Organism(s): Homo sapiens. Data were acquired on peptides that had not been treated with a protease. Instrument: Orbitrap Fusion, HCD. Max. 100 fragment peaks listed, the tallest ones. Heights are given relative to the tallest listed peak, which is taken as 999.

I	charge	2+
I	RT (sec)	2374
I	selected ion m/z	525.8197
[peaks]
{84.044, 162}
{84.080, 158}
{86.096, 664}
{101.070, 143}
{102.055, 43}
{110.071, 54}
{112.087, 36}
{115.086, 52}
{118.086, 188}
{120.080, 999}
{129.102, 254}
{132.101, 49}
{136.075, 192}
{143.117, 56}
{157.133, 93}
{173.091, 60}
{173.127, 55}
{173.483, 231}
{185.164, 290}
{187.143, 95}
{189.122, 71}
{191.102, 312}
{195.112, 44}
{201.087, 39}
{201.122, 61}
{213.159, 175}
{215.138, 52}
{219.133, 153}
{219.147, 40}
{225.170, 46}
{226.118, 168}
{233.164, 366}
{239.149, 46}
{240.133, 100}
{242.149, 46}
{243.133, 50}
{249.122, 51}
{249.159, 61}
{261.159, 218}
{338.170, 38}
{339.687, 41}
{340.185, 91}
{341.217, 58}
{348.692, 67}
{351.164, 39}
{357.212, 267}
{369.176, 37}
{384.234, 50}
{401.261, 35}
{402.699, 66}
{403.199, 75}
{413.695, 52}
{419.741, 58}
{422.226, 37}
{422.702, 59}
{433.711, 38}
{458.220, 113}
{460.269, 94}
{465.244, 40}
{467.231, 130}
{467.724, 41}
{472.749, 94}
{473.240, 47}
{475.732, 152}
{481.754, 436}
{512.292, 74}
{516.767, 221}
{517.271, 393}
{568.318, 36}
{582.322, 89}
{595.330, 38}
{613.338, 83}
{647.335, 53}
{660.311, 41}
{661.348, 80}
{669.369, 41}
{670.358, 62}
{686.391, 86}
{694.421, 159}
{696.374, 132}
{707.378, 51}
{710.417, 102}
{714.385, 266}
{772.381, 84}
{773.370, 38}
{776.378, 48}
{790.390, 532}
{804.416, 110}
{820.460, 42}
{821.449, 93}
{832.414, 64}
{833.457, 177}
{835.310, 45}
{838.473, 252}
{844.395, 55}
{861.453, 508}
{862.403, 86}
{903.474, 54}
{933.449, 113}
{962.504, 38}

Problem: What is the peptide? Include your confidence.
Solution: VLQKPQPQL
Confidence: confident, 99%
Other candidates: n/a

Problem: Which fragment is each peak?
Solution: {"86.10": "immonium L/I", "185.16": "a2", "357.21": "y3", "838.47": "y7", "213.16": "b2", "84.04": "immonium Q-NH3", "694.42": "b6", "84.08": "immonium K-NH3", "101.07": "immonium Q", "710.42": "y6", "460.27": "b8++", "821.45": "y7-NH3", "340.19": "y3-NH3", "582.32": "y5", "419.74": "y7++", "341.22": "b3", "243.13": "y2-NH3", "132.10": "y1", "242.15": "y2-H2O"}
Probable co-eluting peptide: RLNQTTFTA, charge 2, m/z 526.28; its peaks: y2 191.10, y3 338.17, b3 384.23, b4 512.29, b5 613.34, b6 714.39, b7 861.45, b8 962.50